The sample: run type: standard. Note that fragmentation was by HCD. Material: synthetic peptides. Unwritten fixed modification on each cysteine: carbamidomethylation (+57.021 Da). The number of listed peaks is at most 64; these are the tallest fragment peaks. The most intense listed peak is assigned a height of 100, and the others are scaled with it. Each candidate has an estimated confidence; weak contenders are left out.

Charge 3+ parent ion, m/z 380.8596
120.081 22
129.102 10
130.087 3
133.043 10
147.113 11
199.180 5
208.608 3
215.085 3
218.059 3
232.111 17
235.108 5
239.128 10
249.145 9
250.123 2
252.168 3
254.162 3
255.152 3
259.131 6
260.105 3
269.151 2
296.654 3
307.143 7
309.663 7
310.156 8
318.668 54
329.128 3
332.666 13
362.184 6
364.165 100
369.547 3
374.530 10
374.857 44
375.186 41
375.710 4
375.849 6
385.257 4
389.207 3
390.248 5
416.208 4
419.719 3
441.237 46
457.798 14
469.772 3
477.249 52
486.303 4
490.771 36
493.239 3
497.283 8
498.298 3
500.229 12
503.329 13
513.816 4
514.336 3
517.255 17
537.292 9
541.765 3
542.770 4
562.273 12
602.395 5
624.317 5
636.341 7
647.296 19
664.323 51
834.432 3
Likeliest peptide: CVRTFIGCK
Conf.: 0.99
Also possible: none
Modifications: only the fixed ones
Chemical formula: C48H81N15O13S2
Calculated mass: 1139.5580 Da
Error: -0.9 ppm
Cleavages seen: 8 of 8
Order not fixed by the main ion series: none
Ion assignments: 120.081 is immonium F | 129.102 is y1-H2O | 130.087 is y1-NH3 | 133.043 is a1 | 147.113 is y1 | 208.608 is b3(2+) | 218.059 is internal-GC | 232.111 is a2 | 239.128 is y4(2+) | 250.123 is b4-H2O(2+) | 259.131 is b4(2+) | 260.105 is b2 | 307.143 is y2 | 332.666 is b5(2+) | 364.165 is y3 | 374.857 is precursor-H2O(3+) | 375.186 is precursor-NH3(3+) | 389.207 is b6(2+) | 416.208 is b3 | 441.237 is y7(2+) | 477.249 is y4 | 490.771 is y8(2+) | 500.229 is b4-NH3 | 517.255 is b4 | 624.317 is y5 | 647.296 is b5-NH3 | 664.323 is b5 | 834.432 is b7